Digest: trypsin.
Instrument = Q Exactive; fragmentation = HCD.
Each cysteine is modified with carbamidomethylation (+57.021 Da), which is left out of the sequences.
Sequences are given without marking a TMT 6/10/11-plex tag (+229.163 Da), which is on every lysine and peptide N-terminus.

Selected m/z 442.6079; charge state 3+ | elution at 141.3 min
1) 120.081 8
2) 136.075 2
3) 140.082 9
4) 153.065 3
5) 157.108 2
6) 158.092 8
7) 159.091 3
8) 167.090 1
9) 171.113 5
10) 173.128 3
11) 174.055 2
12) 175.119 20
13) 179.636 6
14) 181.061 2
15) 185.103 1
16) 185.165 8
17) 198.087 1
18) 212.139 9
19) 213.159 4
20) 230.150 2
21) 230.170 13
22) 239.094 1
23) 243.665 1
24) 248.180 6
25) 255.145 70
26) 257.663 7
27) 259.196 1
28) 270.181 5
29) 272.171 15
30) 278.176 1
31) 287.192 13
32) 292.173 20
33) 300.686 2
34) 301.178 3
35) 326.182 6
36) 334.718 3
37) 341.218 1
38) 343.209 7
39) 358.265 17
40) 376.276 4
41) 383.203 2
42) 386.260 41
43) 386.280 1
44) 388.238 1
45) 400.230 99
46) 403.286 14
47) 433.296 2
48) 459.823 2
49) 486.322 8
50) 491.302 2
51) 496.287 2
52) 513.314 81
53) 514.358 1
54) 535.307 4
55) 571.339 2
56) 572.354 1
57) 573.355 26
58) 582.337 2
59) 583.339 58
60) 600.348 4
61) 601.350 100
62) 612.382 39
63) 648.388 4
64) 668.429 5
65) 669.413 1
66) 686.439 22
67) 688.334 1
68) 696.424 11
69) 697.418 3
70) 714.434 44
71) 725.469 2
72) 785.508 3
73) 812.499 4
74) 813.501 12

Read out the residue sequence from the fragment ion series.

Precursor m/z 442.6079, charge 3+, neutral mass 1324.802 Da.

Beginning at water plus a proton (19.018), read the y ions from the C-terminus:
y1 175.119: +156.101 = R
y2 272.171: +97.052 = P
y3 343.209: +71.038 = A
y4 400.230: +57.021 = G
y5 513.314: +113.084 = L/I
y6 612.382: +99.068 = V
y7 725.469: +113.087 = L/I
y8 812.499: +87.030 = S
Spacing between the final y ion and MH+: 513.31 = maybe F + H, or Q + R, after taking off the terminal +229.16; order not shown

b ions read from the N-terminal end; the starting point is a proton (1.007):
b1 287.192: +286.185 = G with the terminal +229.16
b2 386.260: +99.068 = V
b4 601.350: +215.090 = maybe N + T, or Q + S; order not shown
b5 714.434: +113.084 = L/I
b6 813.501: +99.067 = V

From b 386.260, y 812.499 and the neutral mass: 128.06 = Q

The peptide comes out as GVQSLVLGAPR, calculated mass 1324.803 Da. The steps do not tell L from I, so the letters chosen there are not shown by the ladders.

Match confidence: very strong
Assignments: 157.108 (y1-18), 158.092 (y1-17), 171.113 (int LG), 175.119 (y1), 185.165 (int LV-28), 213.159 (int LV), 230.170 (intact tag), 255.145 (y2-17), 259.196 (a1), 270.181 (int VLG), 272.171 (y2), 287.192 (b1), 326.182 (y3-17), 341.218 (int VLGA), 343.209 (y3), 358.265 (a2), 383.203 (y4-17), 386.260 (b2), 400.230 (y4), 486.322 (a3), 496.287 (y5-17), 513.314 (y5), 573.355 (a4), 583.339 (b4-18), 601.350 (b4), 612.382 (y6), 686.439 (a5), 696.424 (b5-18), 714.434 (b5), 725.469 (y7), 785.508 (a6), 812.499 (y8), 813.501 (b6)